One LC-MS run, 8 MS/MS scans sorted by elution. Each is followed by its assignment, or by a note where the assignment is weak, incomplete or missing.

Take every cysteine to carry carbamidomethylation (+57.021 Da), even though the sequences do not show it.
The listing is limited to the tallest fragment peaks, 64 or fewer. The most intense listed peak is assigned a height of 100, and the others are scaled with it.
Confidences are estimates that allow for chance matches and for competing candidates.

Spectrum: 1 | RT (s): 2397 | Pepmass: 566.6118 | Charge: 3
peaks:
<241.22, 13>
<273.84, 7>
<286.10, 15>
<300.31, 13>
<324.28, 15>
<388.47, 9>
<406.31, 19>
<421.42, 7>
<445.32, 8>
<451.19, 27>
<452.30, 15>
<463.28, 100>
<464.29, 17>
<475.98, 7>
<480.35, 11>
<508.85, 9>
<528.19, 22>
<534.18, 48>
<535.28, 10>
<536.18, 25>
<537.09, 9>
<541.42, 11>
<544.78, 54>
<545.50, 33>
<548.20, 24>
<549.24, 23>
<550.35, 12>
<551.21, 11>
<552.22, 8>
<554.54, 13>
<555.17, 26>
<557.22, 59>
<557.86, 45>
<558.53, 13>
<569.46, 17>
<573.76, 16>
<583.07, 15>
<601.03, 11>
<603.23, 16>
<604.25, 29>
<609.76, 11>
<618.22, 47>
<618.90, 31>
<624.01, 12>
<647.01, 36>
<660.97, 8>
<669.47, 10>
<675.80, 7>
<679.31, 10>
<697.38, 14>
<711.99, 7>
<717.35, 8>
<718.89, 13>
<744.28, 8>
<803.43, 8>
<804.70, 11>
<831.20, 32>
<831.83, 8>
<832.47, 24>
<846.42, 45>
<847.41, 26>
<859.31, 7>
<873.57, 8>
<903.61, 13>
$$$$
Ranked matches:
1) SSS(+79.97)PGKLLGSGLAGGSSR, toss-up, 60%
2) SS(+79.97)SPGKLLGSGLAGGSSR, long shot, 20%
3) S(+79.97)SSPGKLLGSGLAGGSSR, long shot, 10%
Localization is not certain.
Ion assignments, taking the likeliest candidate: 463.28 -> y5; 618.22 -> b13^2; 647.01 -> b14^2; 832.47 -> b8-H2O; 406.31 -> y4; 464.29 -> y5 isotope; 569.46 -> b13-H3PO4^2; 583.07 -> b12^2; 718.89 -> b16^2; 675.80 -> b15^2

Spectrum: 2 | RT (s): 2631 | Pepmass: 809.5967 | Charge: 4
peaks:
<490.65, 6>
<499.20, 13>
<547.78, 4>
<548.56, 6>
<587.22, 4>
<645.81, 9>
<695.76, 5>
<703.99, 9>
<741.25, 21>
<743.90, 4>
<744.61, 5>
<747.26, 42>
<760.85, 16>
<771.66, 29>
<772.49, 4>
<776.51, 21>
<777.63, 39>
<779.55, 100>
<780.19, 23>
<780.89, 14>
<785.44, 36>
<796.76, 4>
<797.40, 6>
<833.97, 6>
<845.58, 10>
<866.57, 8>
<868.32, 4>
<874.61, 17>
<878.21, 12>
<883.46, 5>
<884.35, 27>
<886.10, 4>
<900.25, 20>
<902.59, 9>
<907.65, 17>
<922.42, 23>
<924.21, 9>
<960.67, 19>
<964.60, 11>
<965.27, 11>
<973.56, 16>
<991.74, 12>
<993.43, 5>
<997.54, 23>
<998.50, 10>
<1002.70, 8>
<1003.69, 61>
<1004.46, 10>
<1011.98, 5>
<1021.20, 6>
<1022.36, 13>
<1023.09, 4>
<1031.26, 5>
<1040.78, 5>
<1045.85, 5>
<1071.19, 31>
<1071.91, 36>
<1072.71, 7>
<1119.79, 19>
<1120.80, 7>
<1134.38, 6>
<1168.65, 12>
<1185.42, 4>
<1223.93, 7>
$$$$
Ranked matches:
1) VQENDGKEPPPVVNYEEDARS(+79.97)VTS(+79.97)MER, toss-up, 50%
2) VQENDGKEPPPVVNYEEDARSVT(+79.97)S(+79.97)MER, long shot, 20%
3) VQENDGKEPPPVVNYEEDARS(+79.97)VT(+79.97)SMER, long shot, 20%
Localization is not certain.
Ion assignments, taking the likeliest candidate: 779.55 -> y19^3 or b21-H3PO4^3; 1003.69 -> y25^3; 747.26 -> y18^3; 1071.91 -> y17^2; 785.44 -> prec-H3PO4^4; 884.35 -> y22^3; 997.54 -> b9; 1119.79 -> y19-H3PO4^2 or y18^2; 960.67 -> y24^3; 973.56 -> y15^2; 499.20 -> b9^2; 1168.65 -> y19^2 or b21-H3PO4^2; 964.60 -> y15-H2O^2; 998.50 -> b9 isotope; 645.81 -> b12^2; 924.21 -> y14^2; 1134.38 -> b20^2; 833.97 -> b15^2; 883.46 -> b8-NH3; 547.78 -> b10^2

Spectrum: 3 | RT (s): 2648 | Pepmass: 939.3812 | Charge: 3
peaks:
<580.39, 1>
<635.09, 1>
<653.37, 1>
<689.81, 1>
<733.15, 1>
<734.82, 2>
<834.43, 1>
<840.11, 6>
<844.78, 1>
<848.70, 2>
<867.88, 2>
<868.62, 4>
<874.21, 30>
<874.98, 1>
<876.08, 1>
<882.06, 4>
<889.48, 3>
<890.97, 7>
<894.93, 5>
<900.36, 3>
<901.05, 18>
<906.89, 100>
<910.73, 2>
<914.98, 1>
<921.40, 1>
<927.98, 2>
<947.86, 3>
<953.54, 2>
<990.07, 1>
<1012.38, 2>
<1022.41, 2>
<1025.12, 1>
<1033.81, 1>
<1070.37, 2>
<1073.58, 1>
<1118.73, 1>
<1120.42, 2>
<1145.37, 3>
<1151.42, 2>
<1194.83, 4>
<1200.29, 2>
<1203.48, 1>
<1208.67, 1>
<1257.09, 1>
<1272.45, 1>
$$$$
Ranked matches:
1) AEIDSHSFGEKNS(+79.97)TLS(+79.97)EEDYIER, toss-up, 45%
2) AEIDSHS(+79.97)FGEKNSTLS(+79.97)EEDYIER, long shot, 15%
3) AEIDSHSFGEKNST(+79.97)LS(+79.97)EEDYIER, long shot, 10%
4) AEIDS(+79.97)HSFGEKNSTLS(+79.97)EEDYIER, long shot, 10%
5) something unlisted, long shot, 20%
Localization is not certain.
Ion assignments, taking the likeliest candidate: 906.89 -> prec-H3PO4^3; 1194.83 -> y19^2; 1145.37 -> y19-H3PO4^2; 947.86 -> b17-H3PO4^2; 1022.41 -> y8-H3PO4; 1120.42 -> y8; 953.54 -> y7

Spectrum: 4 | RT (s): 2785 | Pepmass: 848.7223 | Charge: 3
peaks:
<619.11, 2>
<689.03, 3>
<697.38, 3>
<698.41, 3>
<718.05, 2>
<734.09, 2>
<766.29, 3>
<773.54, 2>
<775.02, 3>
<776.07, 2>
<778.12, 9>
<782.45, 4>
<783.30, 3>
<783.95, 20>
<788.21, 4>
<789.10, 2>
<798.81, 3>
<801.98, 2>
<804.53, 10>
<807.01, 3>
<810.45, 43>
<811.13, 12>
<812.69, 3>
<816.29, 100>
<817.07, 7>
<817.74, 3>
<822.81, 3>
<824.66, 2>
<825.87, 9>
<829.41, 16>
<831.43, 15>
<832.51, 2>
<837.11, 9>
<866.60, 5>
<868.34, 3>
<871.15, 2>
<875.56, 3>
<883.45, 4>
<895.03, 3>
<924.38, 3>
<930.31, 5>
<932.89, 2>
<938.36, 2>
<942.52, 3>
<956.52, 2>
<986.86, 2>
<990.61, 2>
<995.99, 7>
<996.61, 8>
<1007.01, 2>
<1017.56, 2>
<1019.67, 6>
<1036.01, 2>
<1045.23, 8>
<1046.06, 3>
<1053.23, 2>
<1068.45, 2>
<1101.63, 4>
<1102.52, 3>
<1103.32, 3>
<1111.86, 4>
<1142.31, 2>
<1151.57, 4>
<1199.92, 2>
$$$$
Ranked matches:
1) NKS(+79.97)TSSAMGGS(+79.97)HQDLSVIQPIVK, toss-up, 50%
2) NKST(+79.97)SSAMGGS(+79.97)HQDLSVIQPIVK, long shot, 20%
3) NKSTS(+79.97)SAMGGS(+79.97)HQDLSVIQPIVK, long shot, 15%
4) NKSTSS(+79.97)AMGGS(+79.97)HQDLSVIQPIVK, long shot, 10%
Localization is not certain.
Ion assignments, taking the likeliest candidate: 816.29 -> prec-H3PO4^3; 829.41 -> y15^2; 831.43 -> b15^2; 811.13 -> y22^3; 778.12 -> y22-H3PO4^3; 825.87 -> b16-H3PO4^2; 1045.23 -> b19^2; 996.61 -> y9; 995.99 -> b19-H3PO4^2; 883.45 -> y8; 782.45 -> b15-H3PO4^2; 697.38 -> y6

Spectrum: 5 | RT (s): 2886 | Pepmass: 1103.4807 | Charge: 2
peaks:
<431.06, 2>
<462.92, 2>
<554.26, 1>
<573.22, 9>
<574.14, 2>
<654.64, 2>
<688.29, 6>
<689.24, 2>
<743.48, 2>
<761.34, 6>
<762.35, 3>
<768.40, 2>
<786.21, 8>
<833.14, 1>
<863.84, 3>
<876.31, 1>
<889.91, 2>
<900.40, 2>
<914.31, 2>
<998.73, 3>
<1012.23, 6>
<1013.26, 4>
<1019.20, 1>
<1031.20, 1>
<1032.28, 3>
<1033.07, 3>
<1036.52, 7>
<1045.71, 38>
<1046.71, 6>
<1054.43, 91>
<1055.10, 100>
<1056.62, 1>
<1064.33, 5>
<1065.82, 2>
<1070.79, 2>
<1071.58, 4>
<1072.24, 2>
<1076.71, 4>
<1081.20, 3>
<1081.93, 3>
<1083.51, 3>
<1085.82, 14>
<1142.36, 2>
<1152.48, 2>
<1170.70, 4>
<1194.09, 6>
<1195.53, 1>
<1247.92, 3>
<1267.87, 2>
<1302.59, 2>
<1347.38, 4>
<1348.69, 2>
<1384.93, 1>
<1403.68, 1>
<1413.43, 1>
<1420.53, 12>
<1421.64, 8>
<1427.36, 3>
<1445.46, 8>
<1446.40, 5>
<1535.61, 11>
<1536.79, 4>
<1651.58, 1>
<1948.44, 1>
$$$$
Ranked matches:
1) TRS(+79.97)MDDLLSACDTSSPLTR, likely, 75%
2) T(+79.97)RSMDDLLSACDTSSPLTR, long shot, 25%
Localization is not certain.
Ion assignments, taking the likeliest candidate: 1054.43 -> prec-H3PO4^2; 1420.53 -> y13; 1535.61 -> y14 or b14-H3PO4; 573.22 -> y5 or b5-H3PO4; 1421.64 -> y13 isotope; 1445.46 -> b12; 786.21 -> b6; 1036.52 -> y9; 688.29 -> b6-H3PO4; 761.34 -> y7; 1012.23 -> b8; 1446.40 -> b12 isotope; 1347.38 -> b12-H3PO4; 1013.26 -> b8 isotope; 762.35 -> y7 isotope; 1081.20 -> b9-H2O; 1427.36 -> b12-H2O; 689.24 -> b6-H3PO4 isotope; 1142.36 -> a10; 1072.24 -> b10-H3PO4; 914.31 -> b8-H3PO4; 876.31 -> y8

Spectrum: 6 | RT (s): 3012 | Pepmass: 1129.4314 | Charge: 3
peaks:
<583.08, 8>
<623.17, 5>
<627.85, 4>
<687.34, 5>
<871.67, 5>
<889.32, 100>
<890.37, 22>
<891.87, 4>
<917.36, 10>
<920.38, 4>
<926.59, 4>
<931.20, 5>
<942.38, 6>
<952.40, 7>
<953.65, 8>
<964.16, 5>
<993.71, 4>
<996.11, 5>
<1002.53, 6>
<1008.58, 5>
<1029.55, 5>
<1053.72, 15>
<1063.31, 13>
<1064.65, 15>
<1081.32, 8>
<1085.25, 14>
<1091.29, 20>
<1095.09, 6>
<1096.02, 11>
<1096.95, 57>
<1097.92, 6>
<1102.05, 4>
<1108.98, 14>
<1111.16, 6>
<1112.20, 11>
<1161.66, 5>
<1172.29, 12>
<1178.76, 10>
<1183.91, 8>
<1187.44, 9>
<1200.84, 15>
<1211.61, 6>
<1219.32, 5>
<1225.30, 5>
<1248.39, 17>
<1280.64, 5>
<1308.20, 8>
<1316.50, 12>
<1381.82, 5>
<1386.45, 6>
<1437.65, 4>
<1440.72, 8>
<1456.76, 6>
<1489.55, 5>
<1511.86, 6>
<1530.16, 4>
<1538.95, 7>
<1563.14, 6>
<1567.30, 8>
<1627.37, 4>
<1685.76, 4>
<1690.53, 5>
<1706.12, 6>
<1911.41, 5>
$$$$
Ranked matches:
1) YFDTNS(+79.97)EIEEES(+79.97)EEDEDYIPSEDWKK, likely, 70%
2) YFDT(+79.97)NSEIEEES(+79.97)EEDEDYIPSEDWKK, long shot, 25%
Localization is not certain.
Ion assignments, taking the likeliest candidate: 889.32 -> y7; 1096.95 -> prec-H3PO4^3; 890.37 -> y7 isotope; 1053.72 -> b16^2; 1200.84 -> b19-H3PO4^2; 1081.32 -> b9-H3PO4; 1183.91 -> b18-H2O^2; 952.40 -> b8-H3PO4; 1002.53 -> y8; 1563.14 -> y25-H3PO4^2; 623.17 -> b5-H2O; 687.34 -> y5-H2O; 1280.64 -> y10; 1381.82 -> y22-H3PO4^2; 1489.55 -> y24-H3PO4^2; 891.87 -> y14^2; 1437.65 -> b11; 926.59 -> y15-H3PO4^2

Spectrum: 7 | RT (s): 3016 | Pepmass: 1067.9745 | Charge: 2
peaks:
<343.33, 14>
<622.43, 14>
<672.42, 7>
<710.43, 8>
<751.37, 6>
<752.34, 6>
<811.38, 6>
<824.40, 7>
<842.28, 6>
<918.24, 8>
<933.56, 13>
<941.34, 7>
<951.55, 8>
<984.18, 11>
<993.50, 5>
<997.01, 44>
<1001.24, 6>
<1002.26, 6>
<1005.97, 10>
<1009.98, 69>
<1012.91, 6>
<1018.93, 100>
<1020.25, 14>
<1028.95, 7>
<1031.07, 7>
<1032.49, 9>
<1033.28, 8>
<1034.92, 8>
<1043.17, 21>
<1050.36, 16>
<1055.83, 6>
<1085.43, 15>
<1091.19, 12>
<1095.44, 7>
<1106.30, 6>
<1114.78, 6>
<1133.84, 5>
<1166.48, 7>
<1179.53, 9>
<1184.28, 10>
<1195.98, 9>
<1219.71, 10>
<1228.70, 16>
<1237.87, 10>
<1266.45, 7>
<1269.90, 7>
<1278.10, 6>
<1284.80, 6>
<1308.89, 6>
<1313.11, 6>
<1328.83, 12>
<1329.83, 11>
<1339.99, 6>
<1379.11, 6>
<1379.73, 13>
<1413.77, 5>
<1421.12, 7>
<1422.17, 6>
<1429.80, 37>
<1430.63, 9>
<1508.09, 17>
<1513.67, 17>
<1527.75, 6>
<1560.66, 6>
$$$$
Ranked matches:
1) MKLTS(+79.97)DAEDLSLESVCTR, toss-up, 55%
2) MKLT(+79.97)SDAEDLSLESVCTR, long shot, 35%
Localization is not certain.
Ion assignments, taking the likeliest candidate: 1018.93 -> prec-H3PO4^2; 1513.67 -> b13; 622.43 -> y5; 933.56 -> y8-H2O; 1379.73 -> y12; 1184.28 -> b10; 1179.53 -> y10; 951.55 -> y8; 1166.48 -> b10-H2O; 751.37 -> y6

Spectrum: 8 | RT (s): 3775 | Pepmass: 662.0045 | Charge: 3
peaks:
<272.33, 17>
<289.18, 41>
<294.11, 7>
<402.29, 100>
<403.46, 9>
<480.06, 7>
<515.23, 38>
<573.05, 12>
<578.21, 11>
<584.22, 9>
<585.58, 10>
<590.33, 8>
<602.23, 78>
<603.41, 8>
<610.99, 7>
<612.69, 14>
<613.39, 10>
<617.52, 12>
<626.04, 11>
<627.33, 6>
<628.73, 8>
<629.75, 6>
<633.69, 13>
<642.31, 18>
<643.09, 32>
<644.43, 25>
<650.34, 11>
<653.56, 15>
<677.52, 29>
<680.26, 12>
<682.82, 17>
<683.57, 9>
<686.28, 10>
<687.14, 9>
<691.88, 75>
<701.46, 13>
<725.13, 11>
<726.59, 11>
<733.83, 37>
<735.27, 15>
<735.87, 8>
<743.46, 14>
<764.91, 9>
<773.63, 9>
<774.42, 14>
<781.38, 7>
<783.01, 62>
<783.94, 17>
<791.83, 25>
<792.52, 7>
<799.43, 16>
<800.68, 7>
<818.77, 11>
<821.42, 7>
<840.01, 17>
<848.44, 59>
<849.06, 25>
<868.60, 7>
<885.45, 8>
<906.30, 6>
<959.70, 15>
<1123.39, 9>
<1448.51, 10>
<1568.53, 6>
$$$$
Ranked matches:
1) KSSLIS(+79.97)SLEEEVSILNR, toss-up, 40%
2) KSSLISS(+79.97)LEEEVSILNR, long shot, 30%
3) KSS(+79.97)LISSLEEEVSILNR, long shot, 15%
4) KS(+79.97)SLISSLEEEVSILNR, long shot, 10%
Localization is not certain.
Ion assignments, taking the likeliest candidate: 402.29 -> y3; 602.23 -> y5; 691.88 -> b12^2; 783.01 -> b14-H2O^2; 848.44 -> b15^2; 289.18 -> y2; 515.23 -> y4; 643.09 -> b12-H3PO4^2; 791.83 -> b14^2; 642.31 -> b11^2; 682.82 -> b12-H2O^2; 799.43 -> b15-H3PO4^2; 735.27 -> b13^2; 959.70 -> y8; 701.46 -> y6; 726.59 -> b13-H2O^2; 578.21 -> b10^2; 686.28 -> b13-H3PO4^2; 403.46 -> y3 isotope; 584.22 -> y5-H2O; 603.41 -> y5 isotope; 480.06 -> y8^2; 1568.53 -> y13

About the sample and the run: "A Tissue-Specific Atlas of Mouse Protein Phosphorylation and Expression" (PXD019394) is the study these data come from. The sample was prepared from Mus musculus. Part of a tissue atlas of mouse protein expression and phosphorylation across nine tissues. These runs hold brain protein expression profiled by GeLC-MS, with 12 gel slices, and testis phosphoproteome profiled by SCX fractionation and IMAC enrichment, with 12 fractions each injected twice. The protease used was trypsin. Instrument: LTQ Orbitrap; fragmentation: CID. The fragment scans are low resolution (about ±0.5 m/z).